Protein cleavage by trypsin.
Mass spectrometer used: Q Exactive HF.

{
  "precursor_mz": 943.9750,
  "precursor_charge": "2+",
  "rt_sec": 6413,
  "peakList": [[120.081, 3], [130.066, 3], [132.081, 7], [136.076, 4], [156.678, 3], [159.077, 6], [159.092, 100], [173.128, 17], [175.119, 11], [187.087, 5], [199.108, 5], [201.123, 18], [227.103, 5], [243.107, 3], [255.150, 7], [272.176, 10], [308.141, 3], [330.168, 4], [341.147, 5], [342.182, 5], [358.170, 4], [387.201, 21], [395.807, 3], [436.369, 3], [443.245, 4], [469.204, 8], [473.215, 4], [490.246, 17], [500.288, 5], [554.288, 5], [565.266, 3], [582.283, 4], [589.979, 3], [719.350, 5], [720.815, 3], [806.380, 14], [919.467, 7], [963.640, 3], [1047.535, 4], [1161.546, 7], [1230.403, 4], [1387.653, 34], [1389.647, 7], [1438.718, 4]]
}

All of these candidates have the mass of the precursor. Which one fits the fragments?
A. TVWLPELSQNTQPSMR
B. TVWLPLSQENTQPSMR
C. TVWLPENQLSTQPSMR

Option C: TVWLPENQLSTQPSMR. In terms of matched b and y ions, the counts are 8 for A, 7 for B and 11 for C.

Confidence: very strong, 99%
Annotation: 159.09 (imm. W) | 173.13 (a2) | 175.12 (y1) | 199.11 (PE-CO internal) | 201.12 (b2) | 227.10 (PE internal) | 243.11 (NQ internal) | 341.15 (PEN internal) | 387.20 (b3) | 469.20 (PENQ internal) | 473.22 (y4-NH3) | 490.25 (y4) | 500.29 (b4) | 719.35 (y6) | 806.38 (y7) | 919.47 (y8) | 1047.54 (y9) | 1161.55 (y10) | 1387.65 (y12)